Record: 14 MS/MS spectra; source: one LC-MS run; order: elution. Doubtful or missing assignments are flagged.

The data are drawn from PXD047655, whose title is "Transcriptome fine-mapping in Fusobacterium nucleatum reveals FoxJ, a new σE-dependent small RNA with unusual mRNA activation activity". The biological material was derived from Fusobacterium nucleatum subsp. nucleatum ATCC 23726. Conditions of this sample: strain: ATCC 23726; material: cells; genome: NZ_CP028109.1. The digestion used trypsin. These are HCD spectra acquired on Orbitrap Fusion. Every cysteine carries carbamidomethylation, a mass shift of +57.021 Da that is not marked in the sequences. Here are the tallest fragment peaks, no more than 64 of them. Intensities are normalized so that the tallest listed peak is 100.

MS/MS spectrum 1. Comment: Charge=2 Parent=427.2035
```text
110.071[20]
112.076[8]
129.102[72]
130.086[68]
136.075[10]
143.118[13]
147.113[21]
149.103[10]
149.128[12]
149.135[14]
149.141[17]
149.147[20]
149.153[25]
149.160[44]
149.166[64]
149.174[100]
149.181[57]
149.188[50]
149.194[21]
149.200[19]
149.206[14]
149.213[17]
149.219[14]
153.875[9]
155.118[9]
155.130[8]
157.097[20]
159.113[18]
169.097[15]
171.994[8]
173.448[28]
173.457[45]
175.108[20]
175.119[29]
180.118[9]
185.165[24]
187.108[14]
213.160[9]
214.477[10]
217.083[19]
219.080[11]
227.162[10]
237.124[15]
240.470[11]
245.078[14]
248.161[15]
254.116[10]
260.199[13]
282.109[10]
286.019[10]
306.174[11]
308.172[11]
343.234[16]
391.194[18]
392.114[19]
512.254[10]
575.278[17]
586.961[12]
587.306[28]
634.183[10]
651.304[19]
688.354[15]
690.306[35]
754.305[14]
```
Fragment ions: none made
Possible identities: unidentified

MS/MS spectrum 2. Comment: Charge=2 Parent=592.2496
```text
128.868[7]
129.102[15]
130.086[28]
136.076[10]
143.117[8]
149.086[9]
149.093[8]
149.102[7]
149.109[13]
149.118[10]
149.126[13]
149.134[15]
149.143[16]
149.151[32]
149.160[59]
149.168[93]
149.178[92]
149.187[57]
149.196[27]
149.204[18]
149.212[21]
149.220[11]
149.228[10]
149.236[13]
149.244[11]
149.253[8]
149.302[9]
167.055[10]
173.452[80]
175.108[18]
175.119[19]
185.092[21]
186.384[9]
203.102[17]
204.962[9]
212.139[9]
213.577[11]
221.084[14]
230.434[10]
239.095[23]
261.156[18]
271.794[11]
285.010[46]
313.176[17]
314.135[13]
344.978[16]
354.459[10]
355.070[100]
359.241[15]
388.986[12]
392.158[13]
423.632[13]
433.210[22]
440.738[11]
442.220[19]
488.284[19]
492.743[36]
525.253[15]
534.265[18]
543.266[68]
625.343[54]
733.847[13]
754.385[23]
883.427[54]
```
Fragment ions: none made
Possible identities: none found

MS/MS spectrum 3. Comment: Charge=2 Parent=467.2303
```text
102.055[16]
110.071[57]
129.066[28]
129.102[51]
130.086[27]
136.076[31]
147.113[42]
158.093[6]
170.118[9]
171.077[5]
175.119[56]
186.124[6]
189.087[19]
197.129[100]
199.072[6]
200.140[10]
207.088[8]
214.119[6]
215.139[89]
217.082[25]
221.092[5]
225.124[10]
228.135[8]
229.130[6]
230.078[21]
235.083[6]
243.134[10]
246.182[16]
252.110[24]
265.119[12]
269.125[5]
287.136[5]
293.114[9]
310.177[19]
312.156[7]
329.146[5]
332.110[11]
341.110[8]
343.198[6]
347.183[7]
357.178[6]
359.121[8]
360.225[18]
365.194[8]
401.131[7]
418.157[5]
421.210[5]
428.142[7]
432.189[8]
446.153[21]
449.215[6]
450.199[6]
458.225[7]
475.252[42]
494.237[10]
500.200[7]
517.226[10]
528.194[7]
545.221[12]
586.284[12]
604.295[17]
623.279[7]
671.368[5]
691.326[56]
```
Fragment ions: 147.113 y(1), 246.182 y(2), 360.225 y(3), 475.252 y(4), 604.295 y(5), 691.326 y(6), 243.134 b(2), 129.102 y(1)-H2O, 130.086 y(1)-NH3, 343.198 y(3)-NH3, 586.284 y(5)-H2O, 225.124 b(2)-H2O, 312.156 b(3)-H2O, 102.055 a(1), 215.139 a(2), 458.225 p-H2O++, 329.146 int(DNV), 332.110 int(SED), 341.110 int(EDN-H2O), 359.121 int(EDN), 446.153 int(SEDN)
Possible identities:
1. EISEDNVK: 0.98
Elemental formula: C38H64N10O17
Calculated monoisotopic mass: 932.4451 Da
Precursor mass error: +1.0 ppm
Explained intensity: 44%
Backbone bonds with an ion: 6 of 7
Protein's organism: Fusobacterium nucleatum

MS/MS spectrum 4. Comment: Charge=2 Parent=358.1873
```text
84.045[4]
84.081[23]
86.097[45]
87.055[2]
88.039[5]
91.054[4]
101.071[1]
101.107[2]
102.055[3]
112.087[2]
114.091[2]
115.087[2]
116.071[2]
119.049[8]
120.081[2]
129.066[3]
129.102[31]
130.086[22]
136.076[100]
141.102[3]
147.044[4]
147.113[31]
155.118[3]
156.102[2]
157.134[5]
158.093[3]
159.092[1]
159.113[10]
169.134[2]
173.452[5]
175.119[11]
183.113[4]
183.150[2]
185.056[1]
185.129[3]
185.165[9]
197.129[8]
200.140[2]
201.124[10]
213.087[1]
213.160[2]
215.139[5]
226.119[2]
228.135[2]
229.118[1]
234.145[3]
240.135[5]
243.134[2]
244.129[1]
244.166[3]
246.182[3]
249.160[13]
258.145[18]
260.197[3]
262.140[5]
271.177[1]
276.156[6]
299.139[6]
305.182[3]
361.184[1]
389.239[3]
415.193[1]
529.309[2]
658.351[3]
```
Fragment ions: none made
Possible identities: unknown

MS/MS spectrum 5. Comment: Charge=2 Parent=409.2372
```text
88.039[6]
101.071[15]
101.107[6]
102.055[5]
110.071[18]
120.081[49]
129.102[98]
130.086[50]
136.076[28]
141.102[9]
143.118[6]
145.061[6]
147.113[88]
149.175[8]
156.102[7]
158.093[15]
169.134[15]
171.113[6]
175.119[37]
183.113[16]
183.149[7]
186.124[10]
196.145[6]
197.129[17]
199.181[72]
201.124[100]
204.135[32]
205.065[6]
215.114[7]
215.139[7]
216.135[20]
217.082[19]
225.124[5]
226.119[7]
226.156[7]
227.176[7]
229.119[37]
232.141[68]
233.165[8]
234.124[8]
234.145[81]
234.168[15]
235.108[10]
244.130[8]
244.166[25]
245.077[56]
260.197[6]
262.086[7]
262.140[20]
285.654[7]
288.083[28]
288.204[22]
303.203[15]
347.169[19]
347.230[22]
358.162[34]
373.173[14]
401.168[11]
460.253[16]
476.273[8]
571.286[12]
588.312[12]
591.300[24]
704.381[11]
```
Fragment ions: 147.113 y(1), 234.145 y(2), 347.230 y(3), 476.273 y(4), 591.300 y(5), 704.381 y(6), 227.176 b(2), 129.102 y(1)-H2O, 130.086 y(1)-NH3, 216.135 y(2)-H2O, 199.181 a(2), 358.162 int(IDE), 88.039 D immonium, 101.107 K immonium, 102.055 E immonium
Possible identities:
1. LIDEISK: 0.95
Elemental formula: C36H64N8O13
Calculated monoisotopic mass: 816.4593 Da
Precursor mass error: +0.7 ppm
Explained intensity: 37%
Backbone bonds with an ion: 6 of 6
Protein's organism: Fusobacterium nucleatum

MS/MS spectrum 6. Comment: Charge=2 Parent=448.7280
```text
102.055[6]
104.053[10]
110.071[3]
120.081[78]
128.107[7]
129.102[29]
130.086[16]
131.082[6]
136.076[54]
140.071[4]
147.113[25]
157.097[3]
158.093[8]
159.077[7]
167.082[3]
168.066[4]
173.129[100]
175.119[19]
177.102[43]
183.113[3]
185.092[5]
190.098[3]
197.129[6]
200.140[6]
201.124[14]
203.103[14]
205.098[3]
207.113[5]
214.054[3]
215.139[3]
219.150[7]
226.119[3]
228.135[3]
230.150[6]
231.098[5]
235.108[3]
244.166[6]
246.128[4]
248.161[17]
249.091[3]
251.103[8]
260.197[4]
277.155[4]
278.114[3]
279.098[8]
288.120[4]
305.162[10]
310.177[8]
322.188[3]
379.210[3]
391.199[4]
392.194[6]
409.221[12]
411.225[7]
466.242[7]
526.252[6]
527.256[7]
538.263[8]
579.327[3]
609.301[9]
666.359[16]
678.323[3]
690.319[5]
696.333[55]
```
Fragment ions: 175.119 y(1), 322.188 y(2), 379.210 y(3), 466.242 y(4), 579.327 y(5), 666.359 y(6), 231.098 b(2), 158.093 y(1)-NH3, 305.162 y(2)-NH3, 203.103 a(2), 102.055 E immonium, 120.081 F immonium
Possible identities:
1. TESLSGFR: 0.90
Elemental formula: C38H61N11O14
Calculated monoisotopic mass: 895.4399 Da
Precursor mass error: +1.7 ppm
Explained intensity: 23%
Backbone bonds with an ion: 6 of 7
Protein's organism: Fusobacterium nucleatum
Likely co-fragmented peptide: SISAESFR, 2+, precursor 448.73. Ions: 201.124 b(2), 409.221 y(3), 538.263 y(4), 609.301 y(5), 696.333 y(6)

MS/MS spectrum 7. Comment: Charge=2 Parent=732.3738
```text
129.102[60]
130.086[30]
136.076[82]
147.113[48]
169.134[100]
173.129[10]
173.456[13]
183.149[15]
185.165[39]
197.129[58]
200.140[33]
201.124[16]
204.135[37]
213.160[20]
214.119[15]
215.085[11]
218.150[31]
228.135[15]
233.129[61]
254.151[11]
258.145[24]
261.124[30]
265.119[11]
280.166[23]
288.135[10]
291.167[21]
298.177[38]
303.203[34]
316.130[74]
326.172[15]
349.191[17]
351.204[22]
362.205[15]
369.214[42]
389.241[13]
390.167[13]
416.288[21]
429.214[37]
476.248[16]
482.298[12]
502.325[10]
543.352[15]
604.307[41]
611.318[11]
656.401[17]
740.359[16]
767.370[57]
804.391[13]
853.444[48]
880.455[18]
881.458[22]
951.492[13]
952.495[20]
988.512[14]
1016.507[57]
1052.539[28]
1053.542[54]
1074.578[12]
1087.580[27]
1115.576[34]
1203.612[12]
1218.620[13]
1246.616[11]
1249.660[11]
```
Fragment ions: 147.113 y(1), 767.370 y(6), 880.455 y(7), 951.492 y(8), 476.248 y(8)++, 1052.539 y(9), 201.124 b(2), 298.177 b(3), 129.102 y(1)-H2O, 130.086 y(1)-NH3, 1246.616 y(11)-NH3, 280.166 b(3)-H2O, 173.129 a(2)
Possible identities:
1. SIPNTAITQEFDK: 0.95
Elemental formula: C64H102N16O23
Calculated monoisotopic mass: 1462.7304 Da
Precursor mass error: +1.8 ppm
Explained intensity: 21%
Backbone bonds with an ion: 7 of 12
Protein's organism: Fusobacterium nucleatum

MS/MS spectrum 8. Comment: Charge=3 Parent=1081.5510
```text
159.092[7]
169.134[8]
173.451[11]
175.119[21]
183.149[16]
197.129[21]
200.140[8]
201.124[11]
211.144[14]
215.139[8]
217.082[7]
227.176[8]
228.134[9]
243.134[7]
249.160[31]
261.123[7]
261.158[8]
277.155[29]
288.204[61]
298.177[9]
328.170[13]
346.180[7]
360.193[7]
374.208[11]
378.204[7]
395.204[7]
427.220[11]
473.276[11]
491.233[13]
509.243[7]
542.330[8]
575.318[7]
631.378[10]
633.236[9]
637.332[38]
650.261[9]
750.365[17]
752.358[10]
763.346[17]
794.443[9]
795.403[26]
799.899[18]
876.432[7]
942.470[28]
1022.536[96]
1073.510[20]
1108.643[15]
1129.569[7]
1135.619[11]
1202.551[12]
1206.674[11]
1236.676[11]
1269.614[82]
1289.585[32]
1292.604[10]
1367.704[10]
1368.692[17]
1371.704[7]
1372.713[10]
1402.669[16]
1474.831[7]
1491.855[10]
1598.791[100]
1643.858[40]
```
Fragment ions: none made
Possible identities: unknown

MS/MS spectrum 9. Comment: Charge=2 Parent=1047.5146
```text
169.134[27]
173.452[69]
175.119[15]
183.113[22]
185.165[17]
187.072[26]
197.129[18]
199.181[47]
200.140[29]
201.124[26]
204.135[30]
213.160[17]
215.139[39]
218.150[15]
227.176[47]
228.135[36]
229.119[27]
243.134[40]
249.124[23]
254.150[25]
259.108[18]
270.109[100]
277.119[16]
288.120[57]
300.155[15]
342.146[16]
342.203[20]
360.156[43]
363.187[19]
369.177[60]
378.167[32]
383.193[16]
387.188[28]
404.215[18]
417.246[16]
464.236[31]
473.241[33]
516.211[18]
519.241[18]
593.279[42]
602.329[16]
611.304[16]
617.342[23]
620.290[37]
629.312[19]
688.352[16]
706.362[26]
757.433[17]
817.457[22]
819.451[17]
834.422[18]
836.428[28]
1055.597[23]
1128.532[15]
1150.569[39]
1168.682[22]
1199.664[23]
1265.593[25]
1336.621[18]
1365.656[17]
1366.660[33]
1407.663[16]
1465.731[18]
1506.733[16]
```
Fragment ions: none made
Possible identities: not identified
Several fragments fit a peptide of similar m/z: DATVLEVTDGCLLIETSEK, 2+, precursor 1047.02. Ions: 187.072 b(2), 288.120 b(3), 363.187 y(3), 387.188 b(4), 464.236 y(4), 593.279 y(5), 629.312 b(6), 706.362 y(6), 819.451 y(7), 1365.656 y(12)

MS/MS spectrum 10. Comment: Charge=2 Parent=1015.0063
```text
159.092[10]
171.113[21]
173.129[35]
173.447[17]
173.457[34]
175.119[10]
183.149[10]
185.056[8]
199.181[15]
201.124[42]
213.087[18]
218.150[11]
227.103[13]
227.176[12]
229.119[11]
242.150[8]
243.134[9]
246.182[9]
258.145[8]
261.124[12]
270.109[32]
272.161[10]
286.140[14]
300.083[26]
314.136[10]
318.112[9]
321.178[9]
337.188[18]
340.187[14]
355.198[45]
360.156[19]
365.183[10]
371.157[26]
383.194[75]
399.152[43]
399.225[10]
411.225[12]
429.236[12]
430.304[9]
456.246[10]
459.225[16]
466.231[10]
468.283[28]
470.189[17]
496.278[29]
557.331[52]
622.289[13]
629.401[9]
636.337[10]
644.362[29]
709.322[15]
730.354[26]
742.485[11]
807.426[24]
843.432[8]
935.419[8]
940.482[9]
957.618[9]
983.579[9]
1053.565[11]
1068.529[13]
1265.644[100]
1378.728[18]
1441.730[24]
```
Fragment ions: none made
Possible identities: none found

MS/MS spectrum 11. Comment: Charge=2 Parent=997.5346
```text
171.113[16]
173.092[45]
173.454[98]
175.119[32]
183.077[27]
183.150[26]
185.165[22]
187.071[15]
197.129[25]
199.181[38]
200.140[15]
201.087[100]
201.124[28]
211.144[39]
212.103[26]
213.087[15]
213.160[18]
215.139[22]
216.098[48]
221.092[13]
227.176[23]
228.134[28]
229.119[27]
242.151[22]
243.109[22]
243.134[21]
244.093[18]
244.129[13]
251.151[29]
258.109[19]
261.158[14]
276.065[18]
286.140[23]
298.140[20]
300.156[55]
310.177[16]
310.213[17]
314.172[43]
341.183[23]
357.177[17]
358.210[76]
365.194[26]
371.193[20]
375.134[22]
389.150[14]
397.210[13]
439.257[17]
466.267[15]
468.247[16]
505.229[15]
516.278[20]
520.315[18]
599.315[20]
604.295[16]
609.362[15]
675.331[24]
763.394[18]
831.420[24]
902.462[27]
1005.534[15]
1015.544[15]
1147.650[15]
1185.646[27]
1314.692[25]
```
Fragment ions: none made
Possible identities: unassigned
Several fragments fit a peptide of similar m/z: IADAPLVEGLIAGVAVNDEK, 2+, precursor 997.55. Ions: 300.156 b(3), 371.193 b(4), 468.247 b(5), 505.229 y(4), 604.295 y(5), 675.331 y(6), 831.420 y(8), 902.462 y(9), 1015.544 y(10), 1185.646 y(12), 1314.692 y(13)

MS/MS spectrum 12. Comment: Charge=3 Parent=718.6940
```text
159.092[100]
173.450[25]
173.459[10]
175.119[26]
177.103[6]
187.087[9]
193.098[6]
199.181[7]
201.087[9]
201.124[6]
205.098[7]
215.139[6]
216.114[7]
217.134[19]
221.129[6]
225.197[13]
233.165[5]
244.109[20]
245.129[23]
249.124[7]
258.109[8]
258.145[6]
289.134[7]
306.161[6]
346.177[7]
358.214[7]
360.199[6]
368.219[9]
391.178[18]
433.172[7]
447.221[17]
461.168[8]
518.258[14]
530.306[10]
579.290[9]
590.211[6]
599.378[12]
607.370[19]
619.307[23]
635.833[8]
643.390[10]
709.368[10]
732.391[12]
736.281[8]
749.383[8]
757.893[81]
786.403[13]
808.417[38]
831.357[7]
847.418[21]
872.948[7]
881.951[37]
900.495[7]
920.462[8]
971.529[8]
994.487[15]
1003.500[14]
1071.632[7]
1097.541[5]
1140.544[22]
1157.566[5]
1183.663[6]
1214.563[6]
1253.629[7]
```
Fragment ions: none made
Possible identities: no peptide assigned
Several fragments fit a peptide of similar m/z: EEGYEQIAELFDITAGNEK, 3+, precursor 719.34. Ions: 447.221 y(4), 518.258 y(5), 619.307 y(6), 732.391 y(7), 736.281 b(6), 847.418 y(8), 994.487 y(9)

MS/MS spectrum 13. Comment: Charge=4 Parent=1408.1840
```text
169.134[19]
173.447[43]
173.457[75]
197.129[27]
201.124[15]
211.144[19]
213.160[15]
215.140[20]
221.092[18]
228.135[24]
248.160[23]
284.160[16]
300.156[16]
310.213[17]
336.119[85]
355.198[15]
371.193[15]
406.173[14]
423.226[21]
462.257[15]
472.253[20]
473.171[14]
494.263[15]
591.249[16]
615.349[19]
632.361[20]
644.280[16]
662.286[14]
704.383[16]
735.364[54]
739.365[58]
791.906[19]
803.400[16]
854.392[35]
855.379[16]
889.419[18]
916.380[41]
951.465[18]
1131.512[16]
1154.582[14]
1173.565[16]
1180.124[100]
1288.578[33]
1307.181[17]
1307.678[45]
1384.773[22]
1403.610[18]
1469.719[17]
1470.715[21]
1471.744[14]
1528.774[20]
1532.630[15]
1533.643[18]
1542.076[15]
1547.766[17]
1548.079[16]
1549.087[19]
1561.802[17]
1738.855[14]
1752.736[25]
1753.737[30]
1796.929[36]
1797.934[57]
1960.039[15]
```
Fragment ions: none made
Possible identities: no peptide assigned

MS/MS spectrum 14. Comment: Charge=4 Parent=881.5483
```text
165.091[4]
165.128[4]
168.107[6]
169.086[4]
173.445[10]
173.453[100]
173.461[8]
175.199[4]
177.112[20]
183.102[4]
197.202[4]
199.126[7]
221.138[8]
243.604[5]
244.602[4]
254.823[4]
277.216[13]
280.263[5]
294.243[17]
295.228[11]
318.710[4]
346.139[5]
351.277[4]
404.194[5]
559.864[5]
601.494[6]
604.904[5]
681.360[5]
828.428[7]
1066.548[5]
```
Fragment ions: none made
Possible identities: unidentified